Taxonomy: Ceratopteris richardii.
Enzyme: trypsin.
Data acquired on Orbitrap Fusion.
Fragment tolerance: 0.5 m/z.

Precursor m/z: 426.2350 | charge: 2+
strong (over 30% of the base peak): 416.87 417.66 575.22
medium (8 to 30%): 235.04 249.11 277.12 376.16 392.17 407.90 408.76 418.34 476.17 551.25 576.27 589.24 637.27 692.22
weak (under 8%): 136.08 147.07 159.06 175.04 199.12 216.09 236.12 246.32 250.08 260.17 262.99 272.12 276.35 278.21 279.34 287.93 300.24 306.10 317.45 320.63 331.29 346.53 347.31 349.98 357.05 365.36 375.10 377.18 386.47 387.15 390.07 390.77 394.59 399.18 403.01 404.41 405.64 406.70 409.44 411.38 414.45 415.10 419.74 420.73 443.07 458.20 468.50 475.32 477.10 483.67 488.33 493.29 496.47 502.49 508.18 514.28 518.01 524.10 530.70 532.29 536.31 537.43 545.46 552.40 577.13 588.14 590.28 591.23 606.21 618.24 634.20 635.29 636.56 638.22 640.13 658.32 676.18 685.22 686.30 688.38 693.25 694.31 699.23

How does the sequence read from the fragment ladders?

The 2+ precursor ion, m/z 426.2350, has neutral mass 850.455 Da.

Reading from the C-terminal end, the y series starts at water plus a proton (19.018):
y? 375.10: +356.08 = a gap that this step does not resolve
y? 476.17: +101.07 = T
y? 575.22: +99.05 = V
y? 688.38: +113.16 = L/I
Gap from the last y ion to MH+: 163.08 = Y

b-ion series, N-terminus onward, starting at 1.007 (a proton):
b2 277.12: +276.11 = a gap that may be E + F, or E + M(+15.99), or L/I + Y (this step gives no order)
b3 376.16: +99.04 = V
b5 606.21: +230.05 = a gap that may be D + D, or E + T, or M + V (this step gives no order)
Between the last b ion and the whole peptide (MH+ - H2O): 227.24 = a gap that may be A + R, or K/Q + V, or L/I + N (this step gives no order)

Joining the ladders at b 606.21 and y 375.10: 128.84 = E

Reading, N- to C-terminus: YLVTE[227.24] (unresolved stretches are given as masses). L = Leu or Ile.

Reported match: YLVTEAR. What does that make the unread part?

The gap of 227.24 is AR, calculated 227.138.
The peptide's calculated mass is 850.455 Da.

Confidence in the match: 99%
Peaks accounted for: a2+ = 249.11, b2+ = 277.12, y3+ = 375.10, b3+ = 376.16, b3+ iso1 = 377.18, precursor-H2O++ = 416.87, y4+ = 476.17, y5+ = 575.22, y5+ iso1 = 576.27, b5+ = 606.21, y6+ = 688.38